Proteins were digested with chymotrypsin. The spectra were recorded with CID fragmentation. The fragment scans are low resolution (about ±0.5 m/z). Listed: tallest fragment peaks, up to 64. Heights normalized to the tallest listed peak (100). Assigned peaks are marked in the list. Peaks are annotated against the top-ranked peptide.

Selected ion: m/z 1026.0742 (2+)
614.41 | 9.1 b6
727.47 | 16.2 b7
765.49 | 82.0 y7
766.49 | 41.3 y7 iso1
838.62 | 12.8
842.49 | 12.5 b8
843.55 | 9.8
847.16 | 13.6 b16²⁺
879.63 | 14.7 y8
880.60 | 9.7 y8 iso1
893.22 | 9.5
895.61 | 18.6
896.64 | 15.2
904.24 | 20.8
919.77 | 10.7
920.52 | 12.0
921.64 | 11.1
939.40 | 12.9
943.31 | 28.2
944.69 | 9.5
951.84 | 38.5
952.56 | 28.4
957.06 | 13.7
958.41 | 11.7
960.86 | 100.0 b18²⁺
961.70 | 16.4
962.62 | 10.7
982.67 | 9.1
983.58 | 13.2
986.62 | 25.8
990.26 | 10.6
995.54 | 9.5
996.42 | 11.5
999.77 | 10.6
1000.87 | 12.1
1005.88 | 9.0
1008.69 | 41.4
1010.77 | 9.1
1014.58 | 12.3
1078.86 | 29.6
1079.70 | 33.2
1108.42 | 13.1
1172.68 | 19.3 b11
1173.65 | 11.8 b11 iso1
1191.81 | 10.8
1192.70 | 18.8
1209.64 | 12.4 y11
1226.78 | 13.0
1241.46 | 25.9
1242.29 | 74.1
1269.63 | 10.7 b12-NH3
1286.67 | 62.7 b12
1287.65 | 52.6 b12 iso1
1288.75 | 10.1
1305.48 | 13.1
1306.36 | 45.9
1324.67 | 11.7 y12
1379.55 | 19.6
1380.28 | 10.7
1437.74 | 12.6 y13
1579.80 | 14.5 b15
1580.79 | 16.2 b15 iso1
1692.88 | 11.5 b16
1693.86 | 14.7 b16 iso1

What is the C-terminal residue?
Leucine or isoleucine, symbol L/I.

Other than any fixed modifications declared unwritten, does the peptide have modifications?
No reportable modification.

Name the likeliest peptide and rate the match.
#1 KVTVSVLDTNDNPPVINLL, probability 0.99

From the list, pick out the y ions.
y7, y8, y11, y12 and y13.

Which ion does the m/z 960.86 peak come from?
Ion b18²⁺ is the peak at m/z 960.86: the first 18 residues (KVTVSVLDTNDNPPVINL), charge 2+.

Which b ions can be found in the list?
b6, b7, b8, b11, b12, b15, b16 and b18.